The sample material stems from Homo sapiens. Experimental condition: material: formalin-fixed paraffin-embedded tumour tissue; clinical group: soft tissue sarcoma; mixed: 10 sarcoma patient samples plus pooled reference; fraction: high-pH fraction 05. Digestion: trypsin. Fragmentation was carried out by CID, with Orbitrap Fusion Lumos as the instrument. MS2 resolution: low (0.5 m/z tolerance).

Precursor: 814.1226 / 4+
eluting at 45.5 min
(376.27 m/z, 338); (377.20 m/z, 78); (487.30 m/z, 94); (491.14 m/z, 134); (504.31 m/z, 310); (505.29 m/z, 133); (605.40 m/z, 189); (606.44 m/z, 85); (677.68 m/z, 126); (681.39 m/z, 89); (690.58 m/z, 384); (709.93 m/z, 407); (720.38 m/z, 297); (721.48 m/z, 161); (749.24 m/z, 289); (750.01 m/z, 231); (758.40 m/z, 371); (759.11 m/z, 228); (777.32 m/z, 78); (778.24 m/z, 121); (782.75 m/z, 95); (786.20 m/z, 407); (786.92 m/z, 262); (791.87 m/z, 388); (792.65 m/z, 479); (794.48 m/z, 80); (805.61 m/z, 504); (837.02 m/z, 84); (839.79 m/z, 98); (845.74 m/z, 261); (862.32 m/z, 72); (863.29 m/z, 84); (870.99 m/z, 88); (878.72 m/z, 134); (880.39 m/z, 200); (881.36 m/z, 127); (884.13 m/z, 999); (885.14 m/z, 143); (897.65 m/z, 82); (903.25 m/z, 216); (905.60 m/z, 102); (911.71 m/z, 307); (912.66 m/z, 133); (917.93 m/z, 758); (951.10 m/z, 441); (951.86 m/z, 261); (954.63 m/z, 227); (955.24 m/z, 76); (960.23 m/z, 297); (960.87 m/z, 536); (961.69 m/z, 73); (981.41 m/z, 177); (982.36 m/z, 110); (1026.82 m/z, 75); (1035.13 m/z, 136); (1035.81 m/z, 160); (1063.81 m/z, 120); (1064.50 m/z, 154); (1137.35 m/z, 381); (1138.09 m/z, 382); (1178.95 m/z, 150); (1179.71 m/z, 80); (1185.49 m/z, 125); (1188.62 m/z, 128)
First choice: [TMT6plex]-TQAVC[Carbamidomethyl]C[Carbamidomethyl]EDHIHC[Carbamidomethyl]C[Carbamidomethyl]PAGFTC[Carbamidomethyl]DTQK[TMT6plex] (99%)
PTMs: a TMT 6/10/11-plex tag on the N-terminus, carbamidomethylation on C5, carbamidomethylation on C6, carbamidomethylation on C12, carbamidomethylation on C13, carbamidomethylation on C19 and a TMT 6/10/11-plex tag on K23
Calculated mass: 3252.4285 Da
Precursor mass error: +10.1 ppm
Matched intensity: 32%
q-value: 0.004
Taxon: Homo sapiens
Precursor neutral mass: 3252.461 Da
Peptide ends: one end was not made by the enzyme
Order taken from the database: T1-C12, P14-A15
Annotated peaks: 376.27: y1; 377.20: y1 iso1; 487.30: y2-NH3; 504.31: y2; 505.29: y2 iso1; 605.40: y3; 606.44: y3 iso1; 690.58: b15(3+); 720.38: y4; 721.48: y4 iso1; 758.40: b17(3+); 870.99: b12(2+); 880.39: y5; 881.36: y5 iso1; 951.10: b13(2+); 960.23: b22(3+); 981.41: y6; 982.36: y6 iso1; 1035.13: b15(2+); 1063.81: b16(2+); 1137.35: b17(2+); 1185.49: y8